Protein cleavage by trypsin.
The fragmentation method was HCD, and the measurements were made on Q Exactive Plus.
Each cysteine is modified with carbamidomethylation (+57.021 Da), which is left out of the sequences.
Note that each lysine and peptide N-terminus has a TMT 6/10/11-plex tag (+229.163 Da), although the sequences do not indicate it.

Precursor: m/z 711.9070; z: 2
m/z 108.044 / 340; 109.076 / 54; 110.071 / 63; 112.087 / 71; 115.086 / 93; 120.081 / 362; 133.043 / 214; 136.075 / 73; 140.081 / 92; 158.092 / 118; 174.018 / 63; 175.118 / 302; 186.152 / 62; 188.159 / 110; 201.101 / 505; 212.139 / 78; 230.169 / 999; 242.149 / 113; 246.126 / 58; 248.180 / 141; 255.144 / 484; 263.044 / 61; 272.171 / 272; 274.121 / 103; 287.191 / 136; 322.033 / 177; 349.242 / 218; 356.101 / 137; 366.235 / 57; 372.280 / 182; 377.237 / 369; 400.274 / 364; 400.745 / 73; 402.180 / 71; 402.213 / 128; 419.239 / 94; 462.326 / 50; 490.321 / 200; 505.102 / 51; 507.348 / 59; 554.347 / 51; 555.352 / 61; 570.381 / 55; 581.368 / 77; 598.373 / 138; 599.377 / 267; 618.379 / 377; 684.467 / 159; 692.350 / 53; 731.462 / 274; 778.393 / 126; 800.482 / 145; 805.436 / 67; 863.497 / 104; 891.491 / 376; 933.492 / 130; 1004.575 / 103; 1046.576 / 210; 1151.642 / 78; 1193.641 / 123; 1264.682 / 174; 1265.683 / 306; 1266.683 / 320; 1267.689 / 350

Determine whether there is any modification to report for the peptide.
No, there is none to report.

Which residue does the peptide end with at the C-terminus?
R, that is, arginine.

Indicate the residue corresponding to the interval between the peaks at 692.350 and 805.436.
Peak-to-peak difference 113.086; matches leucine or isoleucine (L/I), residue mass 113.084.

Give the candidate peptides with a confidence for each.
#1 FLQLCIFPR, very high

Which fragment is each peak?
{"tag ion": 230.169, "y(2)-NH3": 255.144, "b(3)": 618.379, "b(5)": 891.491, "b(1)": 377.237, "Imm-F": 120.081, "y(1)": 175.118, "b(4)": 731.462, "y(2)": 272.171, "a(1)": 349.242, "Imm-C(cam)": 133.043, "y(8)": 1046.576, "b(2)": 490.321, "y(7)": 933.492, "y(3)-NH3": 402.213, "y(1)-NH3": 158.092, "a(5)": 863.497, "b(6)": 1004.575, "y(3)": 419.239, "b(7)": 1151.642, "QLC internal": 402.180, "Imm-R-NH3": 112.087, "y(6)": 805.436, "y(5)": 692.350, "a(2)": 462.326}

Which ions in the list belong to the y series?
y1, y2, y3, y5, y6, y7 and y8.

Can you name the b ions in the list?
b1, b2, b3, b4, b5, b6 and b7.

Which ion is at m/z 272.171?
What appears at m/z 272.171 is y(2), namely the last 2 residues (PR), charge 1+.